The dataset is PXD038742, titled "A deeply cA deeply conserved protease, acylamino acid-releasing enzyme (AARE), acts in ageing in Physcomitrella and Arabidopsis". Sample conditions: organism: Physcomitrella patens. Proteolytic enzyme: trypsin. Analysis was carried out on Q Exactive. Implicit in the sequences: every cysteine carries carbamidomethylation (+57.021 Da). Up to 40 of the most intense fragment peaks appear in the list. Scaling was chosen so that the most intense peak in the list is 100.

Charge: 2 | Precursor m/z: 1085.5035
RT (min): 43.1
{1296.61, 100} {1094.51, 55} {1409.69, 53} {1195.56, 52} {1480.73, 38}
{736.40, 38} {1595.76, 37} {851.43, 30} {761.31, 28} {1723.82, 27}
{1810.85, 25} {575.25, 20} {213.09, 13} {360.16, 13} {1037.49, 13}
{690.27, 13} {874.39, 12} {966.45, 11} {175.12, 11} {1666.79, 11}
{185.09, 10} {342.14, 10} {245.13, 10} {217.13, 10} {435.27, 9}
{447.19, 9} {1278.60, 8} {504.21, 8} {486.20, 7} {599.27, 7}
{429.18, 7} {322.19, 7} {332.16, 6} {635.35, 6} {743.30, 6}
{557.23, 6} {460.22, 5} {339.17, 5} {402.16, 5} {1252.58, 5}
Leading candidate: DPFSGADALTTGADDTAEIFR (99%)
Modifications: none | Formula: C93H140N24O36 | Calculated mass: 2168.9862 Da | Mass error: +2.9 ppm | Cleavages seen: 18 of 20 | Measured neutral mass: 2168.992 Da
What each peak is:
175.12: y1
185.09: a2
213.09: b2
217.13: internal PF-CO
245.13: internal PF
322.19: y2
332.16: a3
342.14: b3-H2O
360.16: b3
429.18: b4-H2O
435.27: y3
447.19: b4
460.22: internal PFSGA
486.20: b5-H2O
504.21: b5
557.23: b6-H2O
575.25: b6
635.35: y5
690.27: b7
736.40: y6
743.30: b8-H2O
761.31: b8
851.43: y7
874.39: b9
966.45: y8
1037.49: y9
1094.51: y10
1195.56: y11
1278.60: y12-H2O
1296.61: y12
1409.69: y13
1480.73: y14
1595.76: y15
1666.79: y16
1723.82: y17
1810.85: y18